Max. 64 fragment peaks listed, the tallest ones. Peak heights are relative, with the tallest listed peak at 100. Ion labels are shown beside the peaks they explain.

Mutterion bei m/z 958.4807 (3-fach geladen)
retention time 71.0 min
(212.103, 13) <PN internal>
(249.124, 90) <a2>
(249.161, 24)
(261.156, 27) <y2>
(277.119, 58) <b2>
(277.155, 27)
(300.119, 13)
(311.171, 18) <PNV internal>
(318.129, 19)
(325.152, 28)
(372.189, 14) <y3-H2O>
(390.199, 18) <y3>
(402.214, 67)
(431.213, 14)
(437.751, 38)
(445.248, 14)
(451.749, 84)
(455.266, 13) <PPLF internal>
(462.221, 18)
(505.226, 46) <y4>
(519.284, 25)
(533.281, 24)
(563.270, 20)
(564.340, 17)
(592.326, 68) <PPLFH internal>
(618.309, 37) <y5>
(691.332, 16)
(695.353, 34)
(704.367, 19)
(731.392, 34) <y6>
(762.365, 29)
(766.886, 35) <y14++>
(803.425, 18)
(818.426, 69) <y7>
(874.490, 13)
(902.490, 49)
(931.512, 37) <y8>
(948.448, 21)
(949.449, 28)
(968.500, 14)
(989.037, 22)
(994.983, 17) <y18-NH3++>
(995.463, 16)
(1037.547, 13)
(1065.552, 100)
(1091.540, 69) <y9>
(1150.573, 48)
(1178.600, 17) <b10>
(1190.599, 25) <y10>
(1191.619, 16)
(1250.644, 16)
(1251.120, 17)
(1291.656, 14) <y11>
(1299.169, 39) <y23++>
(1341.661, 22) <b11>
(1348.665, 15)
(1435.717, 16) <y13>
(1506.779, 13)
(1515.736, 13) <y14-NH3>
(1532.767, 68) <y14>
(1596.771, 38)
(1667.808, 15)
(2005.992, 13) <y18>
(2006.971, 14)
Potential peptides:
#1 FEPPLFHPNVYPSGTVC[Carbamidomethyl]LSLLDENK (prob. 0.99)
Share of listed intensity explained: 47% | Bonds covered: 15 of 24 | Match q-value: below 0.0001 | Precursor neutral mass: 2872.420 Da | Stretches of unproven order: F1-E2, P3-H7, P8-V10, S13-G14, N24-K25
Likely interfering peptide: TSELVYNQESEWAEQQWAQTGEEK, charge 3, m/z 957.43; its peaks: b3 318.129, b4 431.213, y4 462.221, y5 563.270, y7 762.365, y8 948.448

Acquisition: Apparently 1 µg total protein injected on a Q Exactive with a 12 cm column at room temperature; acetic acid may have been used in extraction. Proteins were digested with trypsin. These are HCD spectra.